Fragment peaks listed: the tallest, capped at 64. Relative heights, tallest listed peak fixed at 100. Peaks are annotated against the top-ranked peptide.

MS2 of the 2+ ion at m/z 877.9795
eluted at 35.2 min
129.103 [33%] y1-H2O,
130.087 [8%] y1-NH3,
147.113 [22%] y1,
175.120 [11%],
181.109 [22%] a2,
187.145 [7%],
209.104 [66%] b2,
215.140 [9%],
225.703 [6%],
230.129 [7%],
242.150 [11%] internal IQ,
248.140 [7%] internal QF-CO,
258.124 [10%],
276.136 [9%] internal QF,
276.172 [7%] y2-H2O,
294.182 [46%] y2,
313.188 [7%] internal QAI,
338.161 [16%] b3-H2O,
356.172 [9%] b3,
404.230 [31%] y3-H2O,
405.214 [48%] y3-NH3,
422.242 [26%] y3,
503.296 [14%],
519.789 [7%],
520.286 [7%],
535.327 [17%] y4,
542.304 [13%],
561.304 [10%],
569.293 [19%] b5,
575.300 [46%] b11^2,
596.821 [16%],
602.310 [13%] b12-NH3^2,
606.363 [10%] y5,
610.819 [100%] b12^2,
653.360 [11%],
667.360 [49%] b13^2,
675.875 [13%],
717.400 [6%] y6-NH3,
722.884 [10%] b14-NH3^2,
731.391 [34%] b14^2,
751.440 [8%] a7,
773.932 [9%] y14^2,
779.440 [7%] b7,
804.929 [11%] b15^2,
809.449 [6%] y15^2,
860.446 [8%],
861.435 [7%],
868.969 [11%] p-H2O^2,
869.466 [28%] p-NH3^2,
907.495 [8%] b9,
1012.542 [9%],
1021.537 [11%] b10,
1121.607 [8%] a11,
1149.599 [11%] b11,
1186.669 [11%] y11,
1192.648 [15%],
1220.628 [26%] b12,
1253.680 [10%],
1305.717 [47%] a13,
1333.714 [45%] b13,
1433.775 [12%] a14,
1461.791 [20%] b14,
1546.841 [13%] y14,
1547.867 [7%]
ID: HAFGRPIGANQAIQFK, 99%
Mods: none | Formula: C80H123N25O20 | Mass error: +3.9 ppm | Cleavages seen: 12 of 15 | Species: Streptomyces peucetius | Precursor neutral mass: 1753.944 Da

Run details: The material is from Streptomyces peucetius subsp. caesius. Proteins were subjected to digestion with trypsin. Precursors were fragmented using HCD; instrument: Q Exactive HF.